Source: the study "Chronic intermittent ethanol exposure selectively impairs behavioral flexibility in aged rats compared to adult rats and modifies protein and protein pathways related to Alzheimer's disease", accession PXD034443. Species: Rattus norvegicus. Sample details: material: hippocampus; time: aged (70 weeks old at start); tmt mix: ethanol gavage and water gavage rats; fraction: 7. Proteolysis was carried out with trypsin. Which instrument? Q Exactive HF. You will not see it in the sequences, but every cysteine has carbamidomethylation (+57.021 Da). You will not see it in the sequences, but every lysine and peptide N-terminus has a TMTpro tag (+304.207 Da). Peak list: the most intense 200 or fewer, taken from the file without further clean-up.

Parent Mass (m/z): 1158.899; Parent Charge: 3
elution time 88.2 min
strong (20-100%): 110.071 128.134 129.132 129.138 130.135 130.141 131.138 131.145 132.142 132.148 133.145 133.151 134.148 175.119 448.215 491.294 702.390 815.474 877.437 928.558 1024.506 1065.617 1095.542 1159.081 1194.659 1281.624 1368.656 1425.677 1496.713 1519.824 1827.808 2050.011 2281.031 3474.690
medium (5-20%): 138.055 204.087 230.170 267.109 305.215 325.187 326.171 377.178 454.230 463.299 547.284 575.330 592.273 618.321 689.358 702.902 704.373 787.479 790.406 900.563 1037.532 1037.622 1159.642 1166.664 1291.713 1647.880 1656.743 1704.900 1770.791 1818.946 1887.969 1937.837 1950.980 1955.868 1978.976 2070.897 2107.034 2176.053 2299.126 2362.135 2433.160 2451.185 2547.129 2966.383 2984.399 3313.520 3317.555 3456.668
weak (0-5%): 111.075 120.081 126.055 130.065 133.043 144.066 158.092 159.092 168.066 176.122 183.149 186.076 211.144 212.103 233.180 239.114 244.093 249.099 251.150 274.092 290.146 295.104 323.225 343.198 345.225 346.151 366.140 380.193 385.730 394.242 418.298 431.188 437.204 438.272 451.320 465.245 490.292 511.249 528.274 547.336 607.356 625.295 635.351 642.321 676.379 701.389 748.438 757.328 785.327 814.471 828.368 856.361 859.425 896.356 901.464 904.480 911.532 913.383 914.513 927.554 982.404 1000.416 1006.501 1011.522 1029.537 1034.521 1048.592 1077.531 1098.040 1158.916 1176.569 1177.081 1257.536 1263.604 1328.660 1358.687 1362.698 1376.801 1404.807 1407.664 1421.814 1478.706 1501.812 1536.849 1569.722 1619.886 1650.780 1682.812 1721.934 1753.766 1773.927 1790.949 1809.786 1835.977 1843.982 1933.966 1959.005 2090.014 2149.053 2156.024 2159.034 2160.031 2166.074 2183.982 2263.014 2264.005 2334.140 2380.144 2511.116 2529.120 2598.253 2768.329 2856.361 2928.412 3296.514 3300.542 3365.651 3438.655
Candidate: WPNLIHEPLDQGNCAGSWAFSTAAVASDR
Chance of being right: 0.99
Runners-up: nothing close
Mods: only the fixed ones; Intensity explained: 85%; Cleavages seen: 27 of 28; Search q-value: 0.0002; Protein match: Tubulointerstitial nephritis antigen-like (Tinagl1, Q9EQT5); Order not shown by the fragments: P2-N3
What each peak is: 110.07 imm. H; 111.08 imm. H isotope; 120.08 imm. F; 128.13 reporter; 129.13 reporter; 129.14 reporter; 130.14 reporter; 130.14 reporter; 131.14 reporter; 131.15 reporter; 132.14 reporter; 132.15 reporter; 133.04 imm. C(cam); 133.15 reporter; 133.15 reporter; 134.15 reporter; 158.09 y1-NH3; 159.09 imm. W; 175.12 y1; 176.12 y1 isotope; 183.15 internal PL-CO; 211.14 internal PL; 212.10 internal PN; 239.11 internal HE-CO; 244.09 internal DQ; 249.10 internal HE-H2O; 251.15 internal IH; 267.11 internal HE; 290.15 y2; 305.22 intact tag; 325.19 internal PNL; 326.17 internal PLD; 343.20 internal TAAV; 377.18 y3; 380.19 internal IHE; 431.19 y4-NH3; 438.27 internal PNLI; 448.22 y4; 454.23 internal PLDQ; 463.30 a1; 491.29 b1; 511.25 internal PLDQG; 547.28 y5; 575.33 internal PNLIH; 618.32 y6; 625.30 internal PLDQGN; 689.36 y7; 702.39 b3; 702.90 b9^2; 704.37 internal PNLIHE; 787.48 a4; 790.41 y8; 815.47 b4; 859.43 y9-H2O; 877.44 y9; 900.56 a5; 901.46 b13-NH3^2; 911.53 b5-NH3; 928.56 b5; 1006.50 y10-H2O; 1024.51 y10; 1037.62 a6; 1048.59 b6-NH3; 1065.62 b6; 1077.53 y11-H2O; 1095.54 y11; 1166.66 a7; 1194.66 b7; 1263.60 y12-H2O; 1281.62 y12; 1291.71 b8; 1368.66 y13; 1376.80 a9; 1404.81 b9; 1407.66 y14-H2O; 1425.68 y14; 1478.71 y15-H2O; 1496.71 y15; 1501.81 b10-H2O; 1519.82 b10; 1619.89 a11; 1647.88 b11; 1650.78 b28^2; 1656.74 y16; 1704.90 b12; 1753.77 y17-NH3; 1770.79 y17; 1790.95 a13; 1809.79 y18-H2O; 1818.95 b13; 1827.81 y18; 1950.98 a14; 1955.87 y19; 1978.98 b14; 2050.01 b15; 2070.90 y20; 2090.01 b16-NH3; 2107.03 b16; 2176.05 b17-H2O; 2183.98 y21; 2263.01 y22-H2O; 2264.01 y22-H2O isotope; 2281.03 y22; 2362.14 b18-H2O; 2380.14 b18; 2433.16 b19-H2O; 2451.19 b19; 2529.12 y24-H2O; 2547.13 y24; 2598.25 b20; 2768.33 b22-H2O; 2928.41 b24; 2966.38 y28-H2O; 2984.40 y28; 3474.69 prec